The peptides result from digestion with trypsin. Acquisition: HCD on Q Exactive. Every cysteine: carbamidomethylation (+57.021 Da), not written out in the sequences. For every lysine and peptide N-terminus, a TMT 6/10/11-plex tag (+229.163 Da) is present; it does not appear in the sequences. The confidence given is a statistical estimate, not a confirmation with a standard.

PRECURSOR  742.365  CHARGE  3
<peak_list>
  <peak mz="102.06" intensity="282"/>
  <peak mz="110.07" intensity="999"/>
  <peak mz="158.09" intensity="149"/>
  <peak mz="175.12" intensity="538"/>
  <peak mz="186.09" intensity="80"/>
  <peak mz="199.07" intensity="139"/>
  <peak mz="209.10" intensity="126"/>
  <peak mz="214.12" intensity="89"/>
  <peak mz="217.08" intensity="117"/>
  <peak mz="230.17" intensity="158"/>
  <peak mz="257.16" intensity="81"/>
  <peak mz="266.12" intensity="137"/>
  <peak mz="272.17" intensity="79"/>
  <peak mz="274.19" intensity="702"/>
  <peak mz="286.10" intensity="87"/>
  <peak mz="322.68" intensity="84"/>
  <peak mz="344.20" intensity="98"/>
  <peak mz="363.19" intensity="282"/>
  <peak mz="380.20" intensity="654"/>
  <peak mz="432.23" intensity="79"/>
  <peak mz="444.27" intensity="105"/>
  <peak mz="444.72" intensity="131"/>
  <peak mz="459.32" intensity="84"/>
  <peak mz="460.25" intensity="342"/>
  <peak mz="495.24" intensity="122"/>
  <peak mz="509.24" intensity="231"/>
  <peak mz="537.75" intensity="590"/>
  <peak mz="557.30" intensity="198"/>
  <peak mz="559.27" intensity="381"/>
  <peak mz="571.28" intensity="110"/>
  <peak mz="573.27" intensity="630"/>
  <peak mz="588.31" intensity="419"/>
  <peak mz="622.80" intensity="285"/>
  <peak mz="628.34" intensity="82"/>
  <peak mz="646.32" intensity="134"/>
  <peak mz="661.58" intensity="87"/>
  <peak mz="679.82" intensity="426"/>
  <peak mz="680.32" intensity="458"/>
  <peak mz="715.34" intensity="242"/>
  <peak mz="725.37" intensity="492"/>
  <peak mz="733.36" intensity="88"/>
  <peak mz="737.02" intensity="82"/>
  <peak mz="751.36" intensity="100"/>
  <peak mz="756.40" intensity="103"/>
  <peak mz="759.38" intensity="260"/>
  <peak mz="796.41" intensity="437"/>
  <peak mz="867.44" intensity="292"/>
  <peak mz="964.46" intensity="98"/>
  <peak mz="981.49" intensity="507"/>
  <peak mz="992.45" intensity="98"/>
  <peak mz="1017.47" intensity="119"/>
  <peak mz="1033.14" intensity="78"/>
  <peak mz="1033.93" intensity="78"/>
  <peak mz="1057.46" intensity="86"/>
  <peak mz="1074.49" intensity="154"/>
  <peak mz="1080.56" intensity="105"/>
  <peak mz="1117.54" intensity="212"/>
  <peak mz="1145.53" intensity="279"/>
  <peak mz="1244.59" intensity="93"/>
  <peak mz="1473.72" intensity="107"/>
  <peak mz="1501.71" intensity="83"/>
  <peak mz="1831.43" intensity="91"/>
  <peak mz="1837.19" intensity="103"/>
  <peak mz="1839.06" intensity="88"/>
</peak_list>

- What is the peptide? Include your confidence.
  - REEDEEGAVNAAHQGEVR	99%

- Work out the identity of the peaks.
  Imm-E = 102.06 | Imm-H = 110.07 | y1-NH3 = 158.09 | y1 = 175.12 | internal NA = 186.09 | internal AH = 209.10 | internal VN = 214.12 | cleaved tag = 230.17 | y2-NH3 = 257.16 | internal HQ = 266.12 | y2 = 274.19 | b3^2 = 322.68 | y6^2 = 363.19 | b4^2 = 380.20 | b5^2 = 444.72 | y4 = 460.25 | b6^2 = 509.24 | b7^2 = 537.75 | y5-NH3 = 571.28 | b8^2 = 573.27 | y5 = 588.31 | b9^2 = 622.80 | b10^2 = 679.82 | b10^2 iso1 = 680.32 | b11^2 = 715.34 | y6 = 725.37 | b4 = 759.38 | y7 = 796.41 | y8 = 867.44 | y9-NH3 = 964.46 | y9 = 981.49 | b6 = 1017.47 | b7-NH3 = 1057.46 | b7 = 1074.49 | y10 = 1080.56 | a8 = 1117.54 | b8 = 1145.53 | b9 = 1244.59

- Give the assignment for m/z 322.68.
  m/z 322.68 is assigned as b3^2, that is, the first 3 residues (REE), charge 2+.

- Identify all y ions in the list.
  y1, y2, y4, y5, y6, y7, y8, y9 and y10.